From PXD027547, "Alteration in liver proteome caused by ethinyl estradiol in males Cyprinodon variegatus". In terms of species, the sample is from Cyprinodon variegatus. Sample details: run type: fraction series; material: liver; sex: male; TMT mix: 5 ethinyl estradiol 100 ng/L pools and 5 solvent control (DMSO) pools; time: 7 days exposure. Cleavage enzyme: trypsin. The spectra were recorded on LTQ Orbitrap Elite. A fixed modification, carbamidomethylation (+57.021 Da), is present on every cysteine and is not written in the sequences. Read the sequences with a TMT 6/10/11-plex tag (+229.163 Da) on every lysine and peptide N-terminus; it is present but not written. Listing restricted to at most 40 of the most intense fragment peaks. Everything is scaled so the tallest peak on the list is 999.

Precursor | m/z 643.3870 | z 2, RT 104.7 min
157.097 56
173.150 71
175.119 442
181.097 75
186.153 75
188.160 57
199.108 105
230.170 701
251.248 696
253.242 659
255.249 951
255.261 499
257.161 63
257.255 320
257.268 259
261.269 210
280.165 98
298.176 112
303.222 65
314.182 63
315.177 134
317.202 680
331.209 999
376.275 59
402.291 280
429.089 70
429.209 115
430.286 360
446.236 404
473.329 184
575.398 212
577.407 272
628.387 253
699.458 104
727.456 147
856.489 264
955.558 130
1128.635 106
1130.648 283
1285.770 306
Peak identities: y1 175.12 | y3 331.21 | y4 446.24 | y5++ 280.17 | y8 856.49 | b1 317.20 | b2 430.29 | b4 628.39 | b5 727.46 | b7 955.56 | y2-NH3 257.16 | y3-NH3 314.18 | y4-NH3 429.21 | a2 402.29 | a5 699.46 | parent 1285.77 | internal PTV 298.18 | tag ion 230.17
Best hit: SIPTVIN(deam)GVR
Estimated confidence: 0.99
Not ruled out: none
Modified residues: deamidation on N7
Calculated monoisotopic mass: 1284.7604 Da
Error: -0.8 ppm
Share of listed intensity explained: 50%
Bond coverage: 7 of 9
Protein: Indoleamine 2,3-dioxygenase 1 (A0A3Q2CRU4)
Position in protein: 182-191
Residues whose order the peaks leave open: P3-T4, G8-V9